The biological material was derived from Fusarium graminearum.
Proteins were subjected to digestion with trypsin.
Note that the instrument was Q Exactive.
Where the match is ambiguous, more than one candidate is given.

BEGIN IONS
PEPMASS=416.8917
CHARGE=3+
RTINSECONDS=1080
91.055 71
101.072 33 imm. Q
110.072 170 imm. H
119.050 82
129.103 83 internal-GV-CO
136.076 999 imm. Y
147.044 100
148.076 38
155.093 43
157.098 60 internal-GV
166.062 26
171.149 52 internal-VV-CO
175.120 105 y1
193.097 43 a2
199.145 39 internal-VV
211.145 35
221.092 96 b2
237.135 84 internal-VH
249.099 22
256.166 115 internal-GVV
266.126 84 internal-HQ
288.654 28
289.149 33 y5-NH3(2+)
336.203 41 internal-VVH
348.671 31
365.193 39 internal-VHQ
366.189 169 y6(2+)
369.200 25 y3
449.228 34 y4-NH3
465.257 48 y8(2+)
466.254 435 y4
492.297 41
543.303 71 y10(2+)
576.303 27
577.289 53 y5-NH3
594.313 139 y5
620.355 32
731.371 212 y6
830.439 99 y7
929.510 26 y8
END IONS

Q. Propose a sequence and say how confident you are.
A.
- YGVVVHQPGHR: 99%

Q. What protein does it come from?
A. Mannose-1-phosphate guanyltransferase (MPG1, Q4I1Y5, Gibberella zeae), residues 144 to 154.